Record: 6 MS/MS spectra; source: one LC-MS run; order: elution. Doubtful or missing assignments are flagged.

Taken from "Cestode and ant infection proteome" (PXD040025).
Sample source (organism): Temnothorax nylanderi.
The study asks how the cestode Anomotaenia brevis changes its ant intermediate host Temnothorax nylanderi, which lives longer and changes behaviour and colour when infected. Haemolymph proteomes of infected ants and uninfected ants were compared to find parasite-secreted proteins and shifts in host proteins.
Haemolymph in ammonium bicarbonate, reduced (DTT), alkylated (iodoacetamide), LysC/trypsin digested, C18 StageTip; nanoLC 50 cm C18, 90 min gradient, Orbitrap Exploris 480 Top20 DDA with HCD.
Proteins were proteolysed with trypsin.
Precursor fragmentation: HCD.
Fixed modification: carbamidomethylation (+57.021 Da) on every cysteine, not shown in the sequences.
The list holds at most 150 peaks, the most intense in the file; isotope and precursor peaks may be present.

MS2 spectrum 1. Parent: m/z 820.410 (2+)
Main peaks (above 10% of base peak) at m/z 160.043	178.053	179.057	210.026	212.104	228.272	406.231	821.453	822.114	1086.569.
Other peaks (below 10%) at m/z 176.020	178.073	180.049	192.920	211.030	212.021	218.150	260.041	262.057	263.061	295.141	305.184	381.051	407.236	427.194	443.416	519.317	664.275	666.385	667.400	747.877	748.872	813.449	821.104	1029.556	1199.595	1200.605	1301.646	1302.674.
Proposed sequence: AGPNTNGSQFFITSAK
Est. probability: 90%
Modifications: none
Matched intensity: 12%
Interpreted peaks:
y4 406.231
y3 305.184
y2 218.150
y6 666.385
y4+i 407.236
y5 519.317
y7 813.449
y14-NH3^2 747.877
y11 1199.595

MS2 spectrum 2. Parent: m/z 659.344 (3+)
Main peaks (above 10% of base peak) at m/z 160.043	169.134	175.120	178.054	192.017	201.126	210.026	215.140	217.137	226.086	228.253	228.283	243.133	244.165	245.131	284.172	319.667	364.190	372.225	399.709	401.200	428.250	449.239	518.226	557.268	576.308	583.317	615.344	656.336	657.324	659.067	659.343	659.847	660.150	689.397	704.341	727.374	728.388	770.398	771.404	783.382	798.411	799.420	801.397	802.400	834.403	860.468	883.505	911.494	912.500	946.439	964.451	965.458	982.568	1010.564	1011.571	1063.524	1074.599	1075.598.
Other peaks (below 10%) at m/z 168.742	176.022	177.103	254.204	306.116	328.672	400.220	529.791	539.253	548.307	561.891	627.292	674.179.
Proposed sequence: RSEPSVAAIVYPFTGDHK as its M+2 isotope
Est. probability: 99%
Modifications: none
Matched intensity: 45%
Interpreted peaks:
b8 798.411
y7 801.397
b9 911.494
b7^2 364.190
b8+i 799.420
y7+i 802.400
y8 964.451
b7 727.374
b10 1010.564
y2 284.172
b9+i 912.500
b6 656.336
b5 557.268
b10+i 1011.571
y8+i 965.458
a9 883.505
int. PFTGD 518.226
y9 1063.524
a10 982.568
y7^2 401.200
y7-H2O 783.382
b8^2 399.709
y8-H2O 946.439
int. PF 245.131
b6-H2O^2 319.667
y6 704.341
b6^2 328.672
b5-H2O 539.253

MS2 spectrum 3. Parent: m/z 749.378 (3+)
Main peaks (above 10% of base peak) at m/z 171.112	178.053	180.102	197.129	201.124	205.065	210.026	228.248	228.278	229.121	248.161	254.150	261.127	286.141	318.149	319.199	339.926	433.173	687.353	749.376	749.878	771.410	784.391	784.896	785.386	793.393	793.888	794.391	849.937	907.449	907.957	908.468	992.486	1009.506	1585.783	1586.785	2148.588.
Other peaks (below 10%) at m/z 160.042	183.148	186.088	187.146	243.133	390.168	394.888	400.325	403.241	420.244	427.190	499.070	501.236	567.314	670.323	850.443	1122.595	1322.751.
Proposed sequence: IM(ox)GLDLPDGGHLTHGFFTATK as its M+2 isotope
Est. probability: 99%
Modifications: oxidation on M2
Matched intensity: 51%
Interpreted peaks:
y15^2+i 793.888
y15^2 793.393
b3 318.149
int. GLD 286.141
y15+i 1586.785
y8 908.468
y15-H2O^2 784.391
b2-CH4SO 197.129
b2 261.127
y15 1585.783
y7 771.410
y15^2+2i 794.391
y2 248.161
y17^2 907.449
int. M(ox)GLD 433.173
y16^2 849.937
y13^2 687.353
y9 1009.506
y3 319.199
b3-CH4SO 254.150
y17^2+i 907.957
y15-H2O^2+i 784.896
y16^2+i 850.443
y10 1122.595
y5 567.314
y4 420.244

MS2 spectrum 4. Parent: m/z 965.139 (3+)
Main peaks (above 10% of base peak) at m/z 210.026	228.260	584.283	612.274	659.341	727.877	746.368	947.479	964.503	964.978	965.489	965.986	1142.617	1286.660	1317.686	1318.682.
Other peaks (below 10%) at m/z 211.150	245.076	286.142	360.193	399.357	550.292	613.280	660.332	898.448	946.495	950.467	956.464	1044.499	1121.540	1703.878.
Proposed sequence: GIGFDATCSLVAVDEAGSPVTVSPTGQEK as its M+1 isotope
Est. probability: 60%
Interpreted peaks:
y11 1142.617
y7 746.368
y6 659.341
y13 1286.660
y9 946.495
b11 1121.540
int. AVD 286.142

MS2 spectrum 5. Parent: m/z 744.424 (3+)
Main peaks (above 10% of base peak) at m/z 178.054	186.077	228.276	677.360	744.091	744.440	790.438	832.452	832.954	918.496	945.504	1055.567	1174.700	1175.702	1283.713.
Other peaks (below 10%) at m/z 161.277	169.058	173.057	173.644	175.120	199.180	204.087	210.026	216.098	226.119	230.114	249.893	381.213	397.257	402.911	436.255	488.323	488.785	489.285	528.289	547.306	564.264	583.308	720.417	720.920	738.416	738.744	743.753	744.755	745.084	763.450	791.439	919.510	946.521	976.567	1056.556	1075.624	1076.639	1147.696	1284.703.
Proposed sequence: APIRPDIVNVVHQLISTNSR as its M+2 isotope
Est. probability: 90%
Modifications: none
Matched intensity: 33%
Interpreted peaks:
y8 918.496
p^3+i 744.091
b11+i 1175.702
y7 790.438
y9 1055.567
b11 1174.700
y6 677.360
b9 976.567
p^3 743.753
y1 175.120
b9^2 488.785
b9^2+i 489.285
y7+i 791.439
b13^2 720.417
b13^2+i 720.920
y5 564.264
y9^2 528.289
b7 763.450
b10 1075.624

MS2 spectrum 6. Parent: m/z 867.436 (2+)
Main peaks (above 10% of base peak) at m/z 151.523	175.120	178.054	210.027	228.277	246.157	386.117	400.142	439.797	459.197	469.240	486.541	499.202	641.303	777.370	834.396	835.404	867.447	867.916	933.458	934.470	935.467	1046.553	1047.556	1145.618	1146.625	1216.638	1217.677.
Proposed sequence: ENCLAVIVGTVTDDAR as its M+1 isotope
Est. probability: 99%
Modifications: only the fixed ones
Matched intensity: 55%
Interpreted peaks:
y10 1046.553
y9 933.458
y8 834.396
y11 1145.618
y10+i 1047.556
y2 246.157
y12 1216.638
y8+i 835.404
y1 175.120
y7 777.370
b3-H2O 386.117
y11+i 1146.625
b4-H2O 499.202